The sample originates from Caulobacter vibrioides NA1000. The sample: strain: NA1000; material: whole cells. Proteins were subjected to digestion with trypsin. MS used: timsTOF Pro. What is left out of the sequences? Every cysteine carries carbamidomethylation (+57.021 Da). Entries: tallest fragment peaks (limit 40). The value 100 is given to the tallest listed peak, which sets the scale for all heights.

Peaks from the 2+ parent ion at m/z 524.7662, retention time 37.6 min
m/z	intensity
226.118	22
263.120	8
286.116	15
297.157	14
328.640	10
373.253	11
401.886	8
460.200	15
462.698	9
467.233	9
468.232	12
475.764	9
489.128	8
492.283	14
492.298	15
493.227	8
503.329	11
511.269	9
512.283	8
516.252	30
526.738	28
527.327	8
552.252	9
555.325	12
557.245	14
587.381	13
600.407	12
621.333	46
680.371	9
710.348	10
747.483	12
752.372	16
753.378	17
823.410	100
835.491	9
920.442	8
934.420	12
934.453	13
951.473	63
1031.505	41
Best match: PQAMEGFLR (very strong)
Chemical formula: C46H73N13O13S
Error: +0.7 ppm
Explained intensity: 49%
Bond coverage: 5 of 8
Protein match: Glycine--tRNA ligase beta subunit (glyS, A0A0H3C804)
Species: Caulobacter vibrioides
Order not fixed by the main ion series: G6-R9
Ions assigned: b2 = 226.118, b3 = 297.157, y8-H2O(2+) = 467.233, y4 = 492.298, parent-NH3(2+) = 516.252, b5 = 557.245, y5 = 621.333, y6 = 752.372, y7 = 823.410, y8-NH3 = 934.453, y8 = 951.473